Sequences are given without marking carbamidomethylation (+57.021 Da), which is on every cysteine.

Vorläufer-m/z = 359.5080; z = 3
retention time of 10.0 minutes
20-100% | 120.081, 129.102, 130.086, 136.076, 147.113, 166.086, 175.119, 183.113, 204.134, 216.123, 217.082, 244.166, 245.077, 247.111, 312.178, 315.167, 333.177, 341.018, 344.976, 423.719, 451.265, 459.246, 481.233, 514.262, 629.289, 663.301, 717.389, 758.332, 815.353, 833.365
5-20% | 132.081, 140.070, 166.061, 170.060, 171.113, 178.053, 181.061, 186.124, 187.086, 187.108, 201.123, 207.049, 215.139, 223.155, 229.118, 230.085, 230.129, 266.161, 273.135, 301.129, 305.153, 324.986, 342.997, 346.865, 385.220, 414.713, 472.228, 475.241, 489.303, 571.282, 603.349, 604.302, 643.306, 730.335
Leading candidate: YHLGMYHR
Chance of being right: 90%
Mods: none
Chemical formula: C49H69N15O11S
Monoisotopic mass: 1075.5022 Da
Precursor mass error: +0.0 ppm
Intensity explained: 15%
Backbone bonds with an ion: 6 of 7
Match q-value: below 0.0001
Source protein: 2-oxoglutarate dehydrogenase complex component E1 (OGDH, Q02218)
Protein positions: 349-356
Taxon: Homo sapiens
Observed mass: 1075.502 Da
Peak annotations: 136.08 (imm. Y) | 175.12 (y(1)) | 273.14 (a(2)) | 301.13 (b(2)) | 305.15 (y(7)^3) | 312.18 (y(2)) | 475.24 (y(3)) | 663.30 (y(5))

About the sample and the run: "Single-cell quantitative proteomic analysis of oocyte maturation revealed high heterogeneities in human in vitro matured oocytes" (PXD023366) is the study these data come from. Sample: Homo sapiens. Recorded for this sample: material: oocyte (single cell); time: metaphase II; treatment: in vitro maturation. Enzyme: trypsin. Mass spectrometer: Q Exactive HF. Fragmentation method: HCD.